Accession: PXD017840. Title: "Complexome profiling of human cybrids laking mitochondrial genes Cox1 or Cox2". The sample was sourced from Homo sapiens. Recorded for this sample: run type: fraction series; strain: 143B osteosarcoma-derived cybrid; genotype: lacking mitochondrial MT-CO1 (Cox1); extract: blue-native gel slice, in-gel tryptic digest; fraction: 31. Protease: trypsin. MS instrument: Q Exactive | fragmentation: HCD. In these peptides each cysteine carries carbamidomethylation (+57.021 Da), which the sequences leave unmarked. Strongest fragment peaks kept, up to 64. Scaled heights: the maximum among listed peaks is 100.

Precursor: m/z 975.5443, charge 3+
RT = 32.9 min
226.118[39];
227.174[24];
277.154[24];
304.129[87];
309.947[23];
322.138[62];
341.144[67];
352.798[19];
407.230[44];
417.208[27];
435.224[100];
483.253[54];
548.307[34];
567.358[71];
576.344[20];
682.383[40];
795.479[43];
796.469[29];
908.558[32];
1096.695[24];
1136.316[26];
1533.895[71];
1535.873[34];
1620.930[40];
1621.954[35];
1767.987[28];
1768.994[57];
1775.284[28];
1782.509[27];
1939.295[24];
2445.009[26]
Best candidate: ASYIIVPQDGIFSPTSNLLLLDLGHLK
Confidence: 0.90
Modifications: none; Monoisotopic mass: 2923.6059 Da; Precursor error: +1.8 ppm; Matched intensity: 71%; Backbone bonds with an ion: 10 of 26; Species: Homo sapiens; Measured neutral mass: 2923.611 Da
Assigned peaks: y5 (567.36); y6 (682.38); y7 (795.48); y8 (908.56); y14 (1533.90); y15 (1620.93); y16 (1767.99); b3 (322.14); b4 (435.22); b5 (548.31); b3-H2O (304.13); b4-H2O (417.21); a4 (407.23); internal PQ (226.12); internal II (227.17); internal YI (277.15); internal PQD (341.14); y16 isotope (1768.99)